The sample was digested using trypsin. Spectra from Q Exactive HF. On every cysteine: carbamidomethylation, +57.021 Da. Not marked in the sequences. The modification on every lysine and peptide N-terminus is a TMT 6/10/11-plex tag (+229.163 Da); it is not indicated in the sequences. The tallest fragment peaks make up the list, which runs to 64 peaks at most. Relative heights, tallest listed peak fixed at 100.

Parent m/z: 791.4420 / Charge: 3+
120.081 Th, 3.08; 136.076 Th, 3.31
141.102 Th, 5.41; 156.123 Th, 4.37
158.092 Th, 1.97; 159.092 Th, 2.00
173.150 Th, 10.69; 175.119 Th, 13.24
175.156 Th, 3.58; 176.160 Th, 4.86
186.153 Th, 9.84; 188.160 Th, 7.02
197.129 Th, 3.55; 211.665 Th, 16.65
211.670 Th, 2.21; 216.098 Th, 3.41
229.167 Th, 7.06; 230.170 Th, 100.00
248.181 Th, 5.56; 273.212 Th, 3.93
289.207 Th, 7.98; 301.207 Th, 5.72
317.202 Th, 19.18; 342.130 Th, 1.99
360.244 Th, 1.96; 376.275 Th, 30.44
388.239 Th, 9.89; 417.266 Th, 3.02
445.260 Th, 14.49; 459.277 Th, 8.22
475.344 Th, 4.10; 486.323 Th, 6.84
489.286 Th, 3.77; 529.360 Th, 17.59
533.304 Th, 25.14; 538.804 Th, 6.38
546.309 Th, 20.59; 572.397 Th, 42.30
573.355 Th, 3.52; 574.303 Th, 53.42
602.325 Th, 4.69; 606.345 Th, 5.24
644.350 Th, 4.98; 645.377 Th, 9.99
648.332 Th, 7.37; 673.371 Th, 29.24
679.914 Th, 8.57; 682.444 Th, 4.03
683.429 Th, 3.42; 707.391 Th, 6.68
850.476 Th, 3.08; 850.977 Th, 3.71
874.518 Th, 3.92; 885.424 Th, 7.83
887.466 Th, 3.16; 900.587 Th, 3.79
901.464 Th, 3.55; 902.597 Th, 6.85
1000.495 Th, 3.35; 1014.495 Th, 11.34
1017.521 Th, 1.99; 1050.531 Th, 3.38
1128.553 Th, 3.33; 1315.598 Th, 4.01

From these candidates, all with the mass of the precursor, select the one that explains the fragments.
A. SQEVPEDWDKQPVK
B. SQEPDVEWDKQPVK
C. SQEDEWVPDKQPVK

Select A (SQEVPEDWDKQPVK).

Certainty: confident
Ions assigned:
immonium W: 159.092
internal VP: 197.129
cleaved tag: 230.170
a1+: 289.207
b1+: 317.202
internal PED: 342.130
y1+: 376.275
a2+: 417.266
b2+: 445.260
y2+: 475.344
internal KQ: 486.323
y5++: 529.360
a3+: 546.309
y3+: 572.397
b3+: 574.303
a4+: 645.377
b4+: 673.371
y7++: 679.914
y4-H2O+: 682.444
y4-NH3+: 683.429
y10++: 850.476
y10++ isotope: 850.977
internal PEDWDK: 1000.495
b7+: 1014.495
b9+: 1315.598